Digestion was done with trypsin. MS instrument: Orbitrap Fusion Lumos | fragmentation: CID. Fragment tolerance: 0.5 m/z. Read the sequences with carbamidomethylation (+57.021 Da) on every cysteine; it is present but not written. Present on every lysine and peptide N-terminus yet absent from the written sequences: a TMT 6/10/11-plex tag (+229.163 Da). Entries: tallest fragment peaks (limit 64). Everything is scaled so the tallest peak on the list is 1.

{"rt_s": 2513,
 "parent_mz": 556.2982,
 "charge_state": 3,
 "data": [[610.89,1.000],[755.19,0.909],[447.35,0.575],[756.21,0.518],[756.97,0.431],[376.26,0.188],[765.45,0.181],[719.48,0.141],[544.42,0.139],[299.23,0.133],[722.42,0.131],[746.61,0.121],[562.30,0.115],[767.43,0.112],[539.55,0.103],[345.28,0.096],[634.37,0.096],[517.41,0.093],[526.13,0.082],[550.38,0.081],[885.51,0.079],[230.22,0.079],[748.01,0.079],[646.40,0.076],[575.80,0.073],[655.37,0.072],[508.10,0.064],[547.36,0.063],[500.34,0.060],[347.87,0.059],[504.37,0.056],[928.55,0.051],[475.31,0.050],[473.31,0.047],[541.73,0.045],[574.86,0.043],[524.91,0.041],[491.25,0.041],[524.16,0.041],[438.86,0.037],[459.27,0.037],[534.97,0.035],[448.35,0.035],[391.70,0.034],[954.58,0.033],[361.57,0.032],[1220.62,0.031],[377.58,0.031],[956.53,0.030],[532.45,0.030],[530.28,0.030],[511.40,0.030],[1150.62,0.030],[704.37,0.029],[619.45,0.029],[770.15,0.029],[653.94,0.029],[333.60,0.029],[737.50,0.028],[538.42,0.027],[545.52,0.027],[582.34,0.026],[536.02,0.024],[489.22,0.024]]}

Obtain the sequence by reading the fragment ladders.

The precursor is at m/z 556.2982, its charge is 3+, and its neutral mass is 1665.873 Da.

From the C-terminus, the y series, with water plus one proton (19.018) as its origin:
y1 376.26: +357.24 = K(+229.16)
y2 447.35: +71.09 = A
y3 562.30: +114.95 = D
y4 722.42: +160.12 = C(+57.02)
y5 885.51: +163.09 = Y
y6 956.53: +71.02 = A
y8 1150.62: +194.09 = tentatively G + H, or P + P, order unknown
From the end of the y ladder to the whole peptide (MH+): 516.26 = tentatively M + R, or T + W, after taking off the terminal +229.16, order unknown

b ladder, read from the N-terminal end, beginning with a proton (1.007):
b2 517.41: +516.40 = tentatively M + R, or T + W, after taking off the terminal +229.16, order unknown
b? 1220.62: +703.21 = a gap, not read here
Difference between MH+ less water and the last b ion: 428.25 = tentatively A + K(+229.16), order unknown

Together the steps give <516.40><194.09>AYCDAK, with each open stretch written as its mass.

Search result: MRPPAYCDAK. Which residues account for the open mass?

[TMT6plex]-MR weighs 516.305, for the gap of 516.40.
PP weighs 194.106, for the gap of 194.09.
The peptide's calculated mass is 1665.874 Da.

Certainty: secure
Ions assigned:
m/z 610.89: b8^2+
m/z 447.35: y2
m/z 376.26: y1
m/z 765.45: b5-NH3
m/z 544.42: b7-H2O^2+ or y3-H2O
m/z 722.42: y4
m/z 562.30: y3
m/z 517.41: b2
m/z 550.38: parent-H2O^3+
m/z 885.51: y5
m/z 646.40: b9^2+
m/z 575.80: y8^2+
m/z 500.34: b2-NH3
m/z 928.55: b6-NH3
m/z 473.31: b6^2+
m/z 448.35: y2 isotope
m/z 391.70: b5^2+
m/z 1220.62: b8
m/z 956.53: y6
m/z 1150.62: y8
m/z 704.37: y4-H2O
m/z 653.94: y9^2+